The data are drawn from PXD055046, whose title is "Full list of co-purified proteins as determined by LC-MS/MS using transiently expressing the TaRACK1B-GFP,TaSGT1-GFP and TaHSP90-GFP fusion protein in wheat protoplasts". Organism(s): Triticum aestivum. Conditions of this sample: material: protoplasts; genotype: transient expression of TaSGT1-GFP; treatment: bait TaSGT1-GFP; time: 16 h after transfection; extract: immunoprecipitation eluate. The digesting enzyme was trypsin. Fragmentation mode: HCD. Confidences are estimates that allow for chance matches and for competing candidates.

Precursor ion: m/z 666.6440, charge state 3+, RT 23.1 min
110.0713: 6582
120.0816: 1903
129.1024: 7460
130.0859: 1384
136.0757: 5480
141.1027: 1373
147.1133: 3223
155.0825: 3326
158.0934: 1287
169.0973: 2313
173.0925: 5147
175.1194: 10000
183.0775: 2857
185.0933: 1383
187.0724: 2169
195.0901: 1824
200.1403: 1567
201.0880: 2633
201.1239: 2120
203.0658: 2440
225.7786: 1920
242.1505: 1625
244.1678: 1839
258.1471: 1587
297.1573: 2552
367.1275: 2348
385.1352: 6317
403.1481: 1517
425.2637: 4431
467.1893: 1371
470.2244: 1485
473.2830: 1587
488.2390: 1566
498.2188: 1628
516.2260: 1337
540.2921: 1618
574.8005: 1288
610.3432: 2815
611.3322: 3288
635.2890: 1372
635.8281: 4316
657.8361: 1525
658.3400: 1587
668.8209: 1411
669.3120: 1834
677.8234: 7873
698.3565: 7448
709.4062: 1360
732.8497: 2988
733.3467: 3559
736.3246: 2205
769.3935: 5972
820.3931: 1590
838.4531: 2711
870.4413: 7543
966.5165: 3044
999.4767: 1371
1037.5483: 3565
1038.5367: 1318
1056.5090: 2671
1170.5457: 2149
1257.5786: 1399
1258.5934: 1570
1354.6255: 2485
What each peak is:
| m/z | ion |
|---|---|
| 175.1194 | y(1) +R |
| 425.2637 | y(3) +IH |
| 540.2921 | y(4) +D |
| 611.3322 | y(5) +A |
| 698.3565 | y(6) +S |
| 769.3935 | y(7) +A |
| 870.4413 | y(8) +T |
| 999.4767 | y(9) +E |
| 1056.5090 | y(10) +G |
| 1170.5457 | y(11) +N |
| 1257.5786 | y(12) +S |
| 1354.6255 | y(13) +P |
| 677.8234 | y(13)++ |
| 201.0880 | b(2) +EA |
| 403.1481 | b(4) +SD |
| 516.2260 | b(5) +L |
| 158.0934 | y(1)-NH3 |
| 297.1573 | y(5)-H2O++ |
| 668.8209 | y(13)-H2O++ |
| 669.3120 | y(13)-NH3++ |
| 732.8497 | y(14)-H2O++ |
| 733.3467 | y(14)-NH3++ |
| 183.0775 | b(2)-H2O |
| 385.1352 | b(4)-H2O |
| 498.2188 | b(5)-H2O |
| 173.0925 | a(2) |
| 488.2390 | a(5) |
| 185.0933 | int. PS |
| 187.0724 | int. GE |
| 203.0658 | int. SD |
| 242.1505 | int. LQ |
| 110.0713 | immonium H |
Suggested sequence: EASDLQPSNGETASADIHR
Assignment confidence: confident
Other contenders: none close
Formula: C80H128N26O34
Bond coverage: 15 of 18
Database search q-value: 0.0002